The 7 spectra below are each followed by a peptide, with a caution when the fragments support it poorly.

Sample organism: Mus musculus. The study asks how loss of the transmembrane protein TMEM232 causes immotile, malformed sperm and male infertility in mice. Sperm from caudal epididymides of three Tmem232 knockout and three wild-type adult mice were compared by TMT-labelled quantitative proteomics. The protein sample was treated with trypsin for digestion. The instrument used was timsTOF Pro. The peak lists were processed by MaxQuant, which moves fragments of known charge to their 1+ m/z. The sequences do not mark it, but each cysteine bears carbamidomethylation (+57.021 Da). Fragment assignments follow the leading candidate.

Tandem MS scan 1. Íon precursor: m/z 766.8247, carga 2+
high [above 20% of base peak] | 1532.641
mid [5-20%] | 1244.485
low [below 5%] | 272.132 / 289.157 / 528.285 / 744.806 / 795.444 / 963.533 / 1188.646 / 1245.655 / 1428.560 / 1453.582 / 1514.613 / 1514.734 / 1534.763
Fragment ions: no ion series assigned
Possible identities: none found

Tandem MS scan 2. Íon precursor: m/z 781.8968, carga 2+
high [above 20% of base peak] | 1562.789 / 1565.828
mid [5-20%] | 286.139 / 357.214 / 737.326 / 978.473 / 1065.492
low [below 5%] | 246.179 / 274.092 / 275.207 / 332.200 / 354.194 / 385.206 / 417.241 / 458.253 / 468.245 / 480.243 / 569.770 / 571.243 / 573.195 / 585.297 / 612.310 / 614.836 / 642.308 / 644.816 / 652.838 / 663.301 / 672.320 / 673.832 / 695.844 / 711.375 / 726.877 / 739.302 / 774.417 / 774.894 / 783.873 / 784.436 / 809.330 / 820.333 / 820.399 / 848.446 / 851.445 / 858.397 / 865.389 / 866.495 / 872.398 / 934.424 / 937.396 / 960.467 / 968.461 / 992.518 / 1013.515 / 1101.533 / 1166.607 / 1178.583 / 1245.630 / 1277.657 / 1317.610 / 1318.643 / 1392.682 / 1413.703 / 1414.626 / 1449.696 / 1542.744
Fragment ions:
ion	m/z
y(2)	246.18
y(4)	480.24
y(6)	737.33
y(7)	865.39
y(8)	978.47
y(9)	1065.49
y(10)	1178.58
y(11)	1277.66
y(12)	1392.68
y(13)	1449.70
b(3)	286.14
b(4)	385.21
b(12)	1317.61
y(8)-H2O	960.47
a(4)	357.21
prec	1562.79
Possible identities:
- LGDVISIQPCPDVK, carrying a sodium ion in place of a proton (+21.982 Da) at an undetermined site (0.90)

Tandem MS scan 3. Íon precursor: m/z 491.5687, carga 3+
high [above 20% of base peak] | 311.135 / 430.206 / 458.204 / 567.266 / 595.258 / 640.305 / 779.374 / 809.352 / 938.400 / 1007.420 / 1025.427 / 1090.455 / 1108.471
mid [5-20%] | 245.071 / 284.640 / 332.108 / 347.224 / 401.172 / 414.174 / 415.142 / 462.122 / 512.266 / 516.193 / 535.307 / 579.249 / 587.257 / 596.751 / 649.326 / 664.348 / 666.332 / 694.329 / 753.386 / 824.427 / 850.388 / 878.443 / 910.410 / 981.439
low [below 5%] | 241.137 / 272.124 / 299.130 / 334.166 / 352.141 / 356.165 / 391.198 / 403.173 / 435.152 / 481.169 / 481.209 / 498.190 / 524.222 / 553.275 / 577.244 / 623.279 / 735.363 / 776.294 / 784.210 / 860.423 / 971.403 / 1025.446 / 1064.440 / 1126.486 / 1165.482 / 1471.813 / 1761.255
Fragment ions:
ion	m/z
y(3)	347.22
y(5)	535.31
y(6)	664.35
y(7)	779.37
y(8)	878.44
b(3)	311.14
b(4)	458.20
b(5)	595.26
b(6)	694.33
b(7)	809.35
b(8)	938.40
b(9)	1025.43
b(10)	1126.49
y(8)-H2O	860.42
b(5)-H2O	577.24
b(9)-H2O	1007.42
b(10)-H2O	1108.47
a(4)	430.21
a(5)	567.27
a(6)	666.33
internal-DES	332.11
Possible identities:
- QAE[-18.0106]FHVDESTTVK (0.85)
Error: -6.8 ppm
Explained intensity: 66%
Residues the ladder does not order: Q1-E3, T11-K13

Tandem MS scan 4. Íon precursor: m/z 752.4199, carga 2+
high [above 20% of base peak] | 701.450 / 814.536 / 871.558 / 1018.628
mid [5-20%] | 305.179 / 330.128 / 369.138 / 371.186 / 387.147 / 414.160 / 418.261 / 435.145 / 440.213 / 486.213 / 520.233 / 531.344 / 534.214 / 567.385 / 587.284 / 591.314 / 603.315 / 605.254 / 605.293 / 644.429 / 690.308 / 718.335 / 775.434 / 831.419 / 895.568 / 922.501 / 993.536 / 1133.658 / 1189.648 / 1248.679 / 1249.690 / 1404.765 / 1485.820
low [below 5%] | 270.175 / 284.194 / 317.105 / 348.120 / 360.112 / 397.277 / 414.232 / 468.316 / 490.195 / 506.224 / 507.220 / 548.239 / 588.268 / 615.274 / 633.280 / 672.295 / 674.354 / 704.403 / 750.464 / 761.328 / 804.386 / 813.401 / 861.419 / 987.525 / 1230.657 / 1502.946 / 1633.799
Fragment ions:
ion	m/z
y(3)	305.18
y(4)	418.26
y(5)	531.34
y(6)	644.43
y(7)	701.45
y(8)	814.54
y(9)	871.56
y(10)	1018.63
y(11)	1133.66
y(12)	1248.68
y(14)	1404.77
b(4)	371.19
b(5)	486.21
b(6)	633.28
b(7)	690.31
y(12)-H2O	1230.66
b(6)-H2O	615.27
b(7)-H2O	672.30
a(6)	605.29
internal-LGI	284.19
internal-VDD	330.13
internal-GVDD	387.15
internal-LGIL	397.28
internal-DDFG	435.15
y(12) 13C	1249.69
Possible identities:
- VGVDDFGLGILLASK (0.99)
Error: -6.1 ppm
Explained intensity: 63%
Residues the ladder does not order: G2-V3, A13-K15

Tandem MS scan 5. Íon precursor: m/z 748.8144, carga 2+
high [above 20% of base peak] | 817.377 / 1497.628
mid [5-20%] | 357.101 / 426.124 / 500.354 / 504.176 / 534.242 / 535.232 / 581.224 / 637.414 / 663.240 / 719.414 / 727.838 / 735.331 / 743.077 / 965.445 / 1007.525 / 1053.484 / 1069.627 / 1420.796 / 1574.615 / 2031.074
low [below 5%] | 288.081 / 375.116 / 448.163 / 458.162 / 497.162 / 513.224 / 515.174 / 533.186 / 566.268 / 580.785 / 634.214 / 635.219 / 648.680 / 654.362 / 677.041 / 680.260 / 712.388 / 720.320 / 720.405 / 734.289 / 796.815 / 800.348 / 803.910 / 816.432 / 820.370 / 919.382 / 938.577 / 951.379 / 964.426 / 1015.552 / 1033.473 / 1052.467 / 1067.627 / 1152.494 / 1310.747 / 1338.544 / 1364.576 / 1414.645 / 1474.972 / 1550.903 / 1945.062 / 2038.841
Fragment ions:
ion	m/z
y(4)	534.24
y(5)	720.32
y(6)	817.38
y(11)	1338.54
b(6)	533.19
b(7)	680.26
y(6)-NH3	800.35
y(8)-H2O	1033.47
b(6)-H2O	515.17
internal-N[+0.9840]GD	288.08
internal-SN[+0.9840]GD	375.12
Possible identities:
- ASN[+0.9840]GDSFPWNNMR (0.80)

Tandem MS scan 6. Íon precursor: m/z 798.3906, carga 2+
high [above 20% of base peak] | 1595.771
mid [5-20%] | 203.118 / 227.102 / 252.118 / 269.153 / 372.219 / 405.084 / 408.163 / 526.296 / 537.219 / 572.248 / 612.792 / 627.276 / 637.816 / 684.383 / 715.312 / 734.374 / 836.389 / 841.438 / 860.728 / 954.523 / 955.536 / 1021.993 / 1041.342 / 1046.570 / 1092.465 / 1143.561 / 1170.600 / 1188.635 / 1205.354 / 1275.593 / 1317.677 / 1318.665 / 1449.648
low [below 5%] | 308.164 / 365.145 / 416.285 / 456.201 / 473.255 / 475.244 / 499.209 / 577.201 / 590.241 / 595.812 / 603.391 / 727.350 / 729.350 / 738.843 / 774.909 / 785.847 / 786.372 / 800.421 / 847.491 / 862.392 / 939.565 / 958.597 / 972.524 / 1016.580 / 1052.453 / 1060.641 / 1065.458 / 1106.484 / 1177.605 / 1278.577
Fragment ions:
ion	m/z
y(5)	603.39
y(7)	841.44
y(8)	954.52
y(10)	1188.64
y(11)	1317.68
b(3)	408.16
b(9)	1092.47
b(12)	1449.65
y(10)-H2O	1170.60
prec	1595.77
Possible identities:
- MFESFIESVPLFK plus a sodium ion in place of a proton (+21.982 Da), site not determined (0.40)

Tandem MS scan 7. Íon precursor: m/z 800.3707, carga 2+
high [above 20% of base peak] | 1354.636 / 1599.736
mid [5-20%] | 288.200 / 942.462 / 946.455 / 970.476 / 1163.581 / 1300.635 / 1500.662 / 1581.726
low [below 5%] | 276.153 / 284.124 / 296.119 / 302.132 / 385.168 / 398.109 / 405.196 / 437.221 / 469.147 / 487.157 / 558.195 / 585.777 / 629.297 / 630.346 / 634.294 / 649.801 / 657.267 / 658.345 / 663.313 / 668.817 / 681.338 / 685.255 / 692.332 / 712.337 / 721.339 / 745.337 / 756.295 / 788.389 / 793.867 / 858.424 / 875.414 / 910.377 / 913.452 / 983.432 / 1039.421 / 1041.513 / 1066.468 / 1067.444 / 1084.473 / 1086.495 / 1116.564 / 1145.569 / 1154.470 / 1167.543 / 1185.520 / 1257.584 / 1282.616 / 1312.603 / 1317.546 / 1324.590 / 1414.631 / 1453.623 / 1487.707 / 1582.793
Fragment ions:
ion	m/z
y(2)	276.15
y(3)	405.20
y(5)	685.26
y(6)	756.30
y(8)	983.43
y(9)	1084.47
y(10)	1185.52
y(11)++	649.80
y(13)	1500.66
b(3)	302.13
b(12)	1324.59
b(13)	1453.62
y(9)-H2O	1066.47
y(9)-NH3	1067.44
b(3)-H2O	284.12
prec	1599.74
Possible identities:
- VSDLTTNLAEEEEK + a sodium ion in place of a proton (+21.982 Da) (site open) (0.40)